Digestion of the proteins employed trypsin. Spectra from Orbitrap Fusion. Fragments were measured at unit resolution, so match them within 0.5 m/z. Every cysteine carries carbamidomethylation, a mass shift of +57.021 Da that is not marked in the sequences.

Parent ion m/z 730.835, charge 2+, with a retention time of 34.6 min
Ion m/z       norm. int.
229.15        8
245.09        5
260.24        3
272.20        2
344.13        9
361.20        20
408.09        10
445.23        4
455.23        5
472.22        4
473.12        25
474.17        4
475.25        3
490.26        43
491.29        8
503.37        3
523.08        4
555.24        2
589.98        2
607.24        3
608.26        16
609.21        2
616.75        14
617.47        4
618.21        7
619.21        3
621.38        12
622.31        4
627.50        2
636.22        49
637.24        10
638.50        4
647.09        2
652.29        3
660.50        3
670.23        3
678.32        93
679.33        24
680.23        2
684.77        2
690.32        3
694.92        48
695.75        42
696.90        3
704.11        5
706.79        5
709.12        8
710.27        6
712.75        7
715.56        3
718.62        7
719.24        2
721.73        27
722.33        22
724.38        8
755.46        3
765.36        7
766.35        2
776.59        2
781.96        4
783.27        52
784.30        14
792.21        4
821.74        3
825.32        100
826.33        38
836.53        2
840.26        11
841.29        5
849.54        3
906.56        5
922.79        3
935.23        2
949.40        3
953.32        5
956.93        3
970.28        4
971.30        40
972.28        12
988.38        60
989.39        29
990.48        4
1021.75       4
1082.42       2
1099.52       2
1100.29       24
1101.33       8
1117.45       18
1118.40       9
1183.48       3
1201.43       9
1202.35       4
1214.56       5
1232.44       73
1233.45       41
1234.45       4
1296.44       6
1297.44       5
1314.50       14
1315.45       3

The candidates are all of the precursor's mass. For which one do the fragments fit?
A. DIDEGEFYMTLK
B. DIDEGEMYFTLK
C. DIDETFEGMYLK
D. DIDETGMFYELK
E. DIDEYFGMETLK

Option: E; peptide: DIDEYFGMETLK.

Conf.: 99%
Interpreted peaks: b2 (229.15), y2 (260.24), b3 (344.13), y3 (361.20), y4-H2O (472.22), b4 (473.12), b4 13C (474.17), y4 (490.26), y4 13C (491.29), y10++ (616.75), b5-H2O (618.21), y5 (621.38), y5 13C (622.31), b5 (636.22), b5 13C (637.24), y6 (678.32), y6 13C (679.33), parent-H2O++ (721.73), b6 (783.27), b6 13C (784.30), y7 (825.32), y7 13C (826.33), b7 (840.26), b7 13C (841.29), b8-H2O (953.32), b8 (971.30), b8 13C (972.28), y8 (988.38), y8 13C (989.39), b9-H2O (1082.42), y9-H2O (1099.52), b9 (1100.29), b9 13C (1101.33), y9 (1117.45), y9 13C (1118.40), b10-H2O (1183.48), b10 (1201.43), b10 13C (1202.35), y10-H2O (1214.56), y10 (1232.44), y10 13C (1233.45), b11-H2O (1296.44), b11-H2O 13C (1297.44), b11 (1314.50), b11 13C (1315.45)